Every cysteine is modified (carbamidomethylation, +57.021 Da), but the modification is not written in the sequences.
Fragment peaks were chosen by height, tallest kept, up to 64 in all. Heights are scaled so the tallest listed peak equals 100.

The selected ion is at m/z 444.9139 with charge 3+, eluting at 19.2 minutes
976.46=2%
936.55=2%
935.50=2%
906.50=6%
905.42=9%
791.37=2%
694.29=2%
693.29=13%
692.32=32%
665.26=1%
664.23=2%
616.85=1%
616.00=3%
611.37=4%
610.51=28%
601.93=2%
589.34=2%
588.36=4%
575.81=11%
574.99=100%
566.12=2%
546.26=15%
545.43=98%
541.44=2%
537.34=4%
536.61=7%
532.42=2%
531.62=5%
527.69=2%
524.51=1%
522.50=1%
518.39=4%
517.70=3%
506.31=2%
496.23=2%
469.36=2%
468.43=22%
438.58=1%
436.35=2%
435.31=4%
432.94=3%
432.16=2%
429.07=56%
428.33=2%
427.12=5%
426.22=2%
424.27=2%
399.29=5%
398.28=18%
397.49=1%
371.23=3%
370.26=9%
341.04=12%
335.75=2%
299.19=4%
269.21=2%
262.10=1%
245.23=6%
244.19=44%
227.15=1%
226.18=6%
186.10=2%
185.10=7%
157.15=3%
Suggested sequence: LANVPVAATHDPK (confidence 99%)
Molecular formula: C59H97N17O18
Precursor mass error: +0.1 ppm
Matched intensity: 59%
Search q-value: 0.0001
From protein: glutamate--tRNA ligase (CHLRE_11g467547v5, A8JF35)
Location: 22-34
Protein's organism: Chlamydomonas reinhardtii
Order not shown by the fragments: P5-D11, P12-K13
What each peak is: 244.19 [y2+], 468.43 [y9++], 517.70 [y10++], 574.99 [y11++], 610.51 [y12++], 185.10 [b2+], 299.19 [b3+], 398.28 [b4+], 545.43 [b11++], 226.18 [y2-H2O+], 341.04 [y3-H2O+], 157.15 [a2+], 370.26 [y7++ or a4+], 399.29 [b4+ 13C]

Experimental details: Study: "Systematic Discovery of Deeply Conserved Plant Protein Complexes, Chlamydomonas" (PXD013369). Sample source (organism): Chlamydomonas reinhardtii. The sample: run type: fraction series; material: whole cells; fraction: 50. Enzyme used for proteolysis: trypsin. Acquired with CID fragmentation. Expect fragment mass errors of up to 0.5 m/z.